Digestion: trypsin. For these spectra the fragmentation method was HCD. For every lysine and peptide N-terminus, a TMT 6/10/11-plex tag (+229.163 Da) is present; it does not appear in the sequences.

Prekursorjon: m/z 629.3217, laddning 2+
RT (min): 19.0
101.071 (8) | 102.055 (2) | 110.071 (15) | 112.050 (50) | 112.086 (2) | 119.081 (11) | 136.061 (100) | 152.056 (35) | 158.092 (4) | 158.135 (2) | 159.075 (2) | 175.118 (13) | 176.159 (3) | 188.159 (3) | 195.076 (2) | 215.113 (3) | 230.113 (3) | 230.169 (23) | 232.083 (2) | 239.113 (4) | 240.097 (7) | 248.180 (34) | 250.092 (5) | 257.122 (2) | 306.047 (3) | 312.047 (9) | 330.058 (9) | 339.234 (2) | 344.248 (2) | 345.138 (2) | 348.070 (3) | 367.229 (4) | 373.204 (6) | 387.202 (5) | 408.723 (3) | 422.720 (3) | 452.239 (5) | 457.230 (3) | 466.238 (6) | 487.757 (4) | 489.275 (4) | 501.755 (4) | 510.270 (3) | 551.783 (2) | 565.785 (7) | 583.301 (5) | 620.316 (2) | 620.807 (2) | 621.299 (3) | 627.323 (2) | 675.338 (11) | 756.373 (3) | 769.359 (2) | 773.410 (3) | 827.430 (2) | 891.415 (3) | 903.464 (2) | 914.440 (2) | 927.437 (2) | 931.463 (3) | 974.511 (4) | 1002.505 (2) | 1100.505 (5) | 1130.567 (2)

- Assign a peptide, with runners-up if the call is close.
  HTDGETGVGR
Reliability: 0.90

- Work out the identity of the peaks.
  E immonium 102.055 | H immonium 110.071 | R-NH3 immonium 112.086 | y(1)-NH3 158.092 | y(1) 175.118 | y(2)-NH3 215.113 | whole tag 230.169 | a(1) 339.234 | b(1) 367.229 | y(5) 489.275 | b(3) 583.301 | parent-H2O++ 620.316 | parent-NH3++ 620.807 | y(7) 675.338 | b(5) 769.359 | y(9) 891.415 | b(7) 927.437

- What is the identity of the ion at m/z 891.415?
  That's y(9) at m/z 891.415, in other words the last 9 residues (TDGETGVGR), charge 1+.

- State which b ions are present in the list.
  b1, b3, b5 and b7.

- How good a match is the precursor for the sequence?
  Error in ppm: -1.9 (calculated m/z 629.3229).

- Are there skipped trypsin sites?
  None.